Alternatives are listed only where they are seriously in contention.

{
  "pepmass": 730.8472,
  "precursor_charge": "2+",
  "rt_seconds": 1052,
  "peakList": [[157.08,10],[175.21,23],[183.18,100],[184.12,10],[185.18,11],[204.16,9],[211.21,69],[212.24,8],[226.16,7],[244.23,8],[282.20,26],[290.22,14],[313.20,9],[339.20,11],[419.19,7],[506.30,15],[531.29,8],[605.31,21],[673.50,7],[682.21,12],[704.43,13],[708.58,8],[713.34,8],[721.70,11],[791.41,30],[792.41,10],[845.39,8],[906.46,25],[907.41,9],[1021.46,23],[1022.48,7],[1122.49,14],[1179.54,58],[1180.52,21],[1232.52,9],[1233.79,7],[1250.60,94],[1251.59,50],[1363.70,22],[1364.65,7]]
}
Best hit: PLAGTDDSVVSEDR (confident)
PTMs: none
Formula: C59H97N17O26
Calculated mass: 1459.6791 Da
Precursor mass error: +0.5 ppm
Bonds covered: 13 of 13
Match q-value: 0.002
From protein: Zinc transporter ZIP10 (Slc39a10, Q6P5F6)
Protein positions: 565-578
Taxon: Mus musculus
Observed mass: 1459.680 Da
Order taken from the database: none
Annotation:
  175.21 y1
  290.22 y2
  419.19 y3
  506.30 y4
  605.31 y5
  704.43 y6
  791.41 y7
  906.46 y8
  1021.46 y9
  1122.49 y10
  1179.54 y11
  1250.60 y12
  1363.70 y13
  682.21 y13 2+
  211.21 b2
  282.20 b3
  339.20 b4
  157.08 y1-H2O
  1232.52 y12-H2O
  673.50 y13-H2O 2+
  183.18 a2
  721.70 prec-H2O 2+
  792.41 y7 isotope
  907.41 y8 isotope
  1022.48 y9 isotope
  1180.52 y11 isotope
  1251.59 y12 isotope
  1364.65 y13 isotope

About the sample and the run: The sample originates from Mus musculus. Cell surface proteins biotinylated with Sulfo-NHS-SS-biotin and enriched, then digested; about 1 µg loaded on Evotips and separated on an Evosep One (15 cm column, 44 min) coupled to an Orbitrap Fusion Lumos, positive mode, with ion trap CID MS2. Sample conditions: material: pancreatic cancer cells; genotype: wild type (parental); extract: cell surface biotinylation enrichment. The protein sample was treated with trypsin for digestion. Acquisition: HCD on Orbitrap Fusion Lumos. Fragment tolerance: 0.5 m/z.